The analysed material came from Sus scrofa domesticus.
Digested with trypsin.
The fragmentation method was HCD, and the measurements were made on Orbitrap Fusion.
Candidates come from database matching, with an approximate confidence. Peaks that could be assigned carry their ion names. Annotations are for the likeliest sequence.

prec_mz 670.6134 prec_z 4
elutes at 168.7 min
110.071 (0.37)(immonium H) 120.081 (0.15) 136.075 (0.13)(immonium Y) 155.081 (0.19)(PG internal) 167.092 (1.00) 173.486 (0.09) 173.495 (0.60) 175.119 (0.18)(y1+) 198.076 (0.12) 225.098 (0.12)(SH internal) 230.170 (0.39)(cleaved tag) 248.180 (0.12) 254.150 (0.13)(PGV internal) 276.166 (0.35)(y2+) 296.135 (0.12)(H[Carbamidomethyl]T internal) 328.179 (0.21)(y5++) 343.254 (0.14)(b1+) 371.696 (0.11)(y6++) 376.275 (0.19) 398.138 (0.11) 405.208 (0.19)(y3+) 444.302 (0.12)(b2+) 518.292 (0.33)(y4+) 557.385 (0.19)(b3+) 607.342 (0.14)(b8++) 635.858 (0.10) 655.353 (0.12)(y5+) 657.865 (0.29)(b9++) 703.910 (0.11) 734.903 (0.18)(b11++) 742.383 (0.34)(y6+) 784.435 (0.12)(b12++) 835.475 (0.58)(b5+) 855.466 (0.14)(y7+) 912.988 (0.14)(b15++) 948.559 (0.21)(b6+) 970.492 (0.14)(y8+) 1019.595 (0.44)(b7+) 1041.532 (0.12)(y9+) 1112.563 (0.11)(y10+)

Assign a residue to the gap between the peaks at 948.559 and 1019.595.
The distance between the peaks is 71.036, which fits the residue mass of alanine (A), 71.037.

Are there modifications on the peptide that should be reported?
Yes, list a TMT 6/10/11-plex tag on the N-terminus and carbamidomethylation on H8.

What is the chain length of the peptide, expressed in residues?
Its length is 22 residues.

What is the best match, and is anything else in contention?
[TMT6plex]-LTLYDIAH[Carbamidomethyl]TPGVAADLSHIETR - highly likely

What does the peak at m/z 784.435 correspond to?
Peak at m/z 784.435, assigned b12++: the first 12 residues (LTLYDIAHTPGV), charge 2+.

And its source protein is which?
Malate dehydrogenase, mitochondrial (MDH2, P00346), residues 53 to 74; number of other genes with the same peptide: 10.

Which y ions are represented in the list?
y1, y2, y3, y4, y5, y6, y7, y8, y9 and y10.